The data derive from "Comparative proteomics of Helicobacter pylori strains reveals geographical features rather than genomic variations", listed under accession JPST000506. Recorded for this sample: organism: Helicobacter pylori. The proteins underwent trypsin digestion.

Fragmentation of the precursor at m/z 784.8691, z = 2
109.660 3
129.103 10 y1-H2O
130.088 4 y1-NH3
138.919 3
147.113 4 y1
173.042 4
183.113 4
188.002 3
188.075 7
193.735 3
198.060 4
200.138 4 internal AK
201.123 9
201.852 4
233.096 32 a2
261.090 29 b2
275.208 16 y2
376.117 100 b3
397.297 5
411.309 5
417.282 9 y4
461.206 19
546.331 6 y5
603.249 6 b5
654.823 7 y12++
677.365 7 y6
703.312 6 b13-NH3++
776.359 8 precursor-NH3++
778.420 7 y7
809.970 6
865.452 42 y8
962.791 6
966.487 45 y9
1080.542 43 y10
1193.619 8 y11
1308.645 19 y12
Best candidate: MEDLNTSTMEAAKK
Confidence: secure
Elemental formula: C63H109N17O25S2; Calculated mass: 1567.7222 Da; Precursor mass error: +0.9 ppm; Share of listed intensity explained: 83%; Cleavages seen: 11 of 13; From protein: Large ribosomal subunit protein uL11 (rplK, P66052); Observed mass: 1567.724 Da; Stretches of unproven order: M1-E2